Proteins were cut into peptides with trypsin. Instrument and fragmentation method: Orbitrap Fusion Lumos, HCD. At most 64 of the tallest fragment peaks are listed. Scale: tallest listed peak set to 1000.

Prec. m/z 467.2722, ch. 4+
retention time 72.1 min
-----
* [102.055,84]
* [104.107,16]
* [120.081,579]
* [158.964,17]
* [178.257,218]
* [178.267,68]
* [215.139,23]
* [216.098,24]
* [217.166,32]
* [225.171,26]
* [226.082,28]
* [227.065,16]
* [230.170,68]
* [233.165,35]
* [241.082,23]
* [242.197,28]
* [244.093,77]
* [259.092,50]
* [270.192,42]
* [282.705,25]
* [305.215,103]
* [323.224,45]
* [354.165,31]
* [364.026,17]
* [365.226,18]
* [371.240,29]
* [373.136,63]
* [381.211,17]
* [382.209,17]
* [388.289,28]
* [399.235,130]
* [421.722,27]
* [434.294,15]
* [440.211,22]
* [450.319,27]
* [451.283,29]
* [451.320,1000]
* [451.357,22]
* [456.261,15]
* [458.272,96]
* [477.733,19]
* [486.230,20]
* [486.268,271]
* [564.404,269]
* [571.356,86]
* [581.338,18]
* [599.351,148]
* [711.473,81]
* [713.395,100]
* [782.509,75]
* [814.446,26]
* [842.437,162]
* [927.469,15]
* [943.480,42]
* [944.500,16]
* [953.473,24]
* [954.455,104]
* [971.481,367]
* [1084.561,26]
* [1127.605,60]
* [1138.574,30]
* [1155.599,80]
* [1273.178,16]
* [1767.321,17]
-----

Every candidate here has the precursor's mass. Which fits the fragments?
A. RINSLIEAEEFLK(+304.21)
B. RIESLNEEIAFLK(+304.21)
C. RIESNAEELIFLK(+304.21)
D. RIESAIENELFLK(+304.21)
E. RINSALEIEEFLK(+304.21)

B
Matches among the b and y ions: 6 for A, 15 for B, 8 for C, 8 for D and 6 for E.

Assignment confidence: 0.99
Fragment ions: 451.320 -> y1+; 120.081 -> immonium F; 971.481 -> b8+; 486.268 -> b4+; 564.404 -> y2+; 842.437 -> b7+; 599.351 -> b5+; 399.235 -> b3+; 954.455 -> b8-NH3+; 305.215 -> intact tag; 713.395 -> b6+; 458.272 -> a4+; 571.356 -> a5+; 102.055 -> immonium E; 711.473 -> y3+; 1155.599 -> b10+; 244.093 -> internal-NE; 782.509 -> y4+; 373.136 -> internal-NEE; 1127.605 -> a10+; 259.092 -> internal-EE; 270.192 -> b2+; 943.480 -> a8+; 1138.574 -> b10-NH3+; 371.240 -> a3+; 242.197 -> a2+; 226.082 -> internal-NE-H2O; 421.722 -> b7++; 1084.561 -> b9+; 814.446 -> a7+; 282.705 -> y2++; 953.473 -> b8-H2O+; 216.098 -> internal-NE-CO; 241.082 -> internal-EE-H2O; 477.733 -> b8-NH3++; 581.338 -> b5-H2O+; 382.209 -> b3-NH3+; 434.294 -> y1-NH3+